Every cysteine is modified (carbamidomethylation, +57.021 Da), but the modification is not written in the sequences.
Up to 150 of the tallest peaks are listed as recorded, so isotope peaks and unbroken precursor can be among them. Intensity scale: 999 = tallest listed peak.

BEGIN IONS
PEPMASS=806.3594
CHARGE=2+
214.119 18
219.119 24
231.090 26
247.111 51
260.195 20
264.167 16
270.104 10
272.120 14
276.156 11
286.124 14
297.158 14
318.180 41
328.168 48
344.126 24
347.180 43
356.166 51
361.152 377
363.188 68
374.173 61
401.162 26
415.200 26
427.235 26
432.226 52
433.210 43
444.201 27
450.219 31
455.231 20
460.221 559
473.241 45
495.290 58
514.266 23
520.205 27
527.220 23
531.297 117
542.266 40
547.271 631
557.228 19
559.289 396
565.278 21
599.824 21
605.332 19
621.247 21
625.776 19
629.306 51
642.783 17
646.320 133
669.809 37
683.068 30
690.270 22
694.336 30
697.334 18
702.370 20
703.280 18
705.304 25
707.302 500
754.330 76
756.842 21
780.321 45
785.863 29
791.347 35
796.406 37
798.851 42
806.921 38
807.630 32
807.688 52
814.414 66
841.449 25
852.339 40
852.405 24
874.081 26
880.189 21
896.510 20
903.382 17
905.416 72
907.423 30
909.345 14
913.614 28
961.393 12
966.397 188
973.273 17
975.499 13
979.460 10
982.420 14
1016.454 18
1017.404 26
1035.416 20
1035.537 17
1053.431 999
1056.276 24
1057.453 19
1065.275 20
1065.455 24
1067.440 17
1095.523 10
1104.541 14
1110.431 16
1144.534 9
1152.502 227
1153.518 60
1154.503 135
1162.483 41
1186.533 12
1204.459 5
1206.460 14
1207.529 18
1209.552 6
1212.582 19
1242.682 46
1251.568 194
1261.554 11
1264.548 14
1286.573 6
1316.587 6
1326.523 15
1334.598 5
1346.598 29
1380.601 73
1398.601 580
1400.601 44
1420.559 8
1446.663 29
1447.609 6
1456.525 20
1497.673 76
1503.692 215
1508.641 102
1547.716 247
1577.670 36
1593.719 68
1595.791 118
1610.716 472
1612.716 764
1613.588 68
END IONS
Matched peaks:
* 276.156 = y_2 +EK
* 363.188 = y_3 +S
* 450.219 = y_4 +S
* 547.271 = y_5 +P
* 707.302 = y_6 +C
* 966.397 = y_8 +CV
* 1053.431 = y_9 +S
* 527.220 = y_9(2+)
* 1152.502 = y_10 +V
* 1251.568 = y_11 +V
* 1398.601 = y_12 +M(+15.99)
* 1497.673 = y_13 +V
* 214.119 = b_2 +NV
* 361.152 = b_3 +M(+15.99)
* 460.221 = b_4 +V
* 559.289 = b_5 +V
* 646.320 = b_6 +S
* 905.416 = b_8 +CV
* 1065.455 = b_9 +C
* 690.270 = y_6-17
* 1035.416 = y_9-18
* 1334.598 = y_12-64
* 1380.601 = y_12-18
* 297.158 = b_3-64
* 344.126 = b_3-17
* 495.290 = b_5-64
* 542.266 = b_5-17
* 1447.609 = b_13-18
* 432.226 = a_4
* 531.297 = a_5
* 247.111 = VM(+15.99) internal
* 433.210 = M(+15.99)VVS internal
Best candidate: NVM(+15.99)VVSCVCPSSEK
ID confidence: secure, 99%
Alternative assignments: none
Modifications: oxidation on M3
Chemical formula: C64H110N18O24S3
Monoisotopic mass: 1610.7103 Da
Matched intensity: 55%
Backbone bonds with an ion: 11 of 13
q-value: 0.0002
Organism: Mus musculus
Precursor neutral mass: 1610.704 Da

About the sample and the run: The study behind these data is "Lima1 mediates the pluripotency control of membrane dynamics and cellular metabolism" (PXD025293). The sample was obtained from Mus musculus. Conditions of this sample: treatment: proximity-dependent biotinylation of Lima1 interactors; extract: anti-biotin antibody enrichment of biotinylated peptides. The proteins had been digested by trypsin. The mass spectrometer used for acquisition was timsTOF Pro. Where isotope peaks gave a fragment's charge, it was converted to its singly charged m/z.